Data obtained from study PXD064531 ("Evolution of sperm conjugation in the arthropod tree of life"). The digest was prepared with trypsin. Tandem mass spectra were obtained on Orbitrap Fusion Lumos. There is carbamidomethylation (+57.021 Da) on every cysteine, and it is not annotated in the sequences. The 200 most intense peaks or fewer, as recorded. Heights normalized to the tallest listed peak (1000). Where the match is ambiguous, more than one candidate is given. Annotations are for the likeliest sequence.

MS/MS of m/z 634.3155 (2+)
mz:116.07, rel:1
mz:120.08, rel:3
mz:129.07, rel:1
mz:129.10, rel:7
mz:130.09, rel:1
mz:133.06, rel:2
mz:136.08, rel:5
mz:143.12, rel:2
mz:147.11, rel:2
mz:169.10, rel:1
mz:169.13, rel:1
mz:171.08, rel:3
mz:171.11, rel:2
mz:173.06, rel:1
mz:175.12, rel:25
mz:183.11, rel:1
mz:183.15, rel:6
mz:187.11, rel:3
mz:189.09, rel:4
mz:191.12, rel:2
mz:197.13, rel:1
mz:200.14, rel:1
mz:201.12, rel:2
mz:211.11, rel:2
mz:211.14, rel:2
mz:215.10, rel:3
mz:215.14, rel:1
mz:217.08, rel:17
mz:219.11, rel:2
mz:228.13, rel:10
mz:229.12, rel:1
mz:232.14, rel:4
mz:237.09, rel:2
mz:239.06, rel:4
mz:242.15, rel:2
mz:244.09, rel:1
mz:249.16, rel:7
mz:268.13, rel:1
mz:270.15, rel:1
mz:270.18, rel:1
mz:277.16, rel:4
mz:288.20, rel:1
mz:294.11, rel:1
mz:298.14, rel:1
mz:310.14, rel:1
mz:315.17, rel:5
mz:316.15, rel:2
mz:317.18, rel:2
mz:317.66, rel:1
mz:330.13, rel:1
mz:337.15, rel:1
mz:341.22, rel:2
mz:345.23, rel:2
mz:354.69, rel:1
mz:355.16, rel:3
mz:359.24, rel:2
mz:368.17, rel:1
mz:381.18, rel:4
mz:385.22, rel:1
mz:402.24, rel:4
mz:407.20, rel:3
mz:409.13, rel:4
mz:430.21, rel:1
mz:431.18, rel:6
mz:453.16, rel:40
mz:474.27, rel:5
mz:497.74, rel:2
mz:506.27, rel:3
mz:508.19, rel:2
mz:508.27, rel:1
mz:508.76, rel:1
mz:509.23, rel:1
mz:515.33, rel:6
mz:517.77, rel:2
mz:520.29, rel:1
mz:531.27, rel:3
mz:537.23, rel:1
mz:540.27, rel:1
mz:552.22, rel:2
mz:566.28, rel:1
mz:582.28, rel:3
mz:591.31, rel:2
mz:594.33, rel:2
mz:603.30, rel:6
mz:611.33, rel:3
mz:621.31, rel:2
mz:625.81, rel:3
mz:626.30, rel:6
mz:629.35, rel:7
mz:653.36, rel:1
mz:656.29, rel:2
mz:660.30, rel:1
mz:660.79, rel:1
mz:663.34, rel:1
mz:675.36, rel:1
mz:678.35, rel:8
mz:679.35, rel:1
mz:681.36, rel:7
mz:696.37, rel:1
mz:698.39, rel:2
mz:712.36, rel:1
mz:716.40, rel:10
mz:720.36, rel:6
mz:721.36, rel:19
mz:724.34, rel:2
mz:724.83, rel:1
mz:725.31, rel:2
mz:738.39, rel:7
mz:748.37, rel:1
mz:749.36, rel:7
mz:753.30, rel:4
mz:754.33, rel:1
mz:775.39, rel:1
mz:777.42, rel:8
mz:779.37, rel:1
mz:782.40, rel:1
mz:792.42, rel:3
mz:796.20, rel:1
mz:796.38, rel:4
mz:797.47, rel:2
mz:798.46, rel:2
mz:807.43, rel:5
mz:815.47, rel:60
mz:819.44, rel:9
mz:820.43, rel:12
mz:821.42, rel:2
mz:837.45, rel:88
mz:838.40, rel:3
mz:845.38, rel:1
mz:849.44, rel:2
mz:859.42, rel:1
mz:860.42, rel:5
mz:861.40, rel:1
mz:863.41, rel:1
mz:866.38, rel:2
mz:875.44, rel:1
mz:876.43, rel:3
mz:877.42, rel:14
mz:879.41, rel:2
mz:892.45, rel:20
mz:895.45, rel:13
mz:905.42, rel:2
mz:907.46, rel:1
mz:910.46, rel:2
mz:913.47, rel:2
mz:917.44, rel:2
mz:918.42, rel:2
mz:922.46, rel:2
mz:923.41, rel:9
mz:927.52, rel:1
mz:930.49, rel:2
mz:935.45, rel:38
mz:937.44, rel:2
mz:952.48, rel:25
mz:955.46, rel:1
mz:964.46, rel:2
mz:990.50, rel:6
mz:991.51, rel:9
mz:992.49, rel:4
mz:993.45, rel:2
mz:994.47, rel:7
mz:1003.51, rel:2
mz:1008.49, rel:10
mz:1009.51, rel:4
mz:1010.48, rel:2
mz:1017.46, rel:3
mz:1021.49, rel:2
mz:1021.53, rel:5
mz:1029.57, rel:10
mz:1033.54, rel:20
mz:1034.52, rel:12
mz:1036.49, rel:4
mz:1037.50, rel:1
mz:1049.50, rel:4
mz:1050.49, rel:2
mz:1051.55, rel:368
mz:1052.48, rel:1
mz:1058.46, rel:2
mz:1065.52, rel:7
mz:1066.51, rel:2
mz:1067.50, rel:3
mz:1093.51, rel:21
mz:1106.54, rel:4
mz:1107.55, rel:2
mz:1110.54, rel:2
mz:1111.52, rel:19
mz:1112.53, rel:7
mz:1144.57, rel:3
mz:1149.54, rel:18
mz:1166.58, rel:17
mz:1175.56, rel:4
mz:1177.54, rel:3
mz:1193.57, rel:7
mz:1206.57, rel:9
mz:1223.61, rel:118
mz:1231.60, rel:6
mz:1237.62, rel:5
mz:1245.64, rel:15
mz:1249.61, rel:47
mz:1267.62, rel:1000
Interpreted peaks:
1267.62,precursor
1051.55,y10
815.47,y8
453.16,b4
935.45,y9-NH3
952.48,y9
175.12,y1
1093.51,b11
1033.54,y10-H2O
1149.54,y11-NH3
217.08,b2
1166.58,y11
1034.52,y10-NH3
1008.49,a10
716.40,y7
228.13,internal-GIG
923.41,b9
1065.52,a11
515.33,y5
402.24,y4
232.14,y2
1009.51,a10 isotope
753.30,b7
189.09,a2
1036.49,b10
625.81,precursor-NH3++
725.31,a7
345.23,y3
797.47,y8-H2O
698.39,y7-H2O
316.15,b3
552.22,b5
798.46,y8-NH3
517.77,y10-NH3++
341.22,internal-LGIG
866.38,b8
385.22,y4-NH3
298.14,b3-H2O
Suggested sequence: TDVDVSNLGIGR plus a sodium ion in place of a proton (+21.982 Da), site not determined
Est. probability: 90%
Measured neutral mass: 1266.616 Da